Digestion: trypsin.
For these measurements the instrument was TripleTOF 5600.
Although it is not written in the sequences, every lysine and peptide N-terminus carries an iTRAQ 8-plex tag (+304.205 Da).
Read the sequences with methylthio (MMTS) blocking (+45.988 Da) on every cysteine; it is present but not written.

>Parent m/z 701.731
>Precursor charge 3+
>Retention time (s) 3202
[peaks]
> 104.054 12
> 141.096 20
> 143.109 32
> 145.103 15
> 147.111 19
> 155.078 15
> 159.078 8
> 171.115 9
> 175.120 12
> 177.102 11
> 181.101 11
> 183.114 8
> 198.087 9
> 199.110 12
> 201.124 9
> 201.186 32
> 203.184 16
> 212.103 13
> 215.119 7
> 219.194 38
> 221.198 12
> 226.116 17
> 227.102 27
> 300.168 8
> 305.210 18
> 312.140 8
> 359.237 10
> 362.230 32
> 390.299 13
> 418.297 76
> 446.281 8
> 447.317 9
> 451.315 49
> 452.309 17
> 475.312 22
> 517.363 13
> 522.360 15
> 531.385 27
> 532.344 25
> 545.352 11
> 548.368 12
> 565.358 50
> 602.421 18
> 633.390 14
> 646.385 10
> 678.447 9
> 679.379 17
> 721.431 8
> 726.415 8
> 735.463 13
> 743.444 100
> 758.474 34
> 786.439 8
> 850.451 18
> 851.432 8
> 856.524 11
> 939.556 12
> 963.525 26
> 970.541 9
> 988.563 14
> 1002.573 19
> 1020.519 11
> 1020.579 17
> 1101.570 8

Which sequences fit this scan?
IIASSPEMNLPTVSALR
Posterior probability: 0.99

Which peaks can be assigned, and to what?
104.054 is M immonium; 175.120 is y1; 359.237 is y3; 390.299 is a1; 418.297 is b1; 531.385 is b2; 602.421 is b3; 646.385 is y6; 726.415 is y7-NH3; 743.444 is y7; 758.474 is b5-H2O; 856.524 is y8; 1002.573 is b7

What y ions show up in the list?
y1, y3, y6, y7 and y8.

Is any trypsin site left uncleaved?
No, none.

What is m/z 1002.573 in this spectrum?
Peak at m/z 1002.573, assigned b7: the first 7 residues (IIASSPE), charge 1+.

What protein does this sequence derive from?
Pyrroline-5-carboxylate reductase 2 (PYCR2, Q96C36), residues 30 to 46.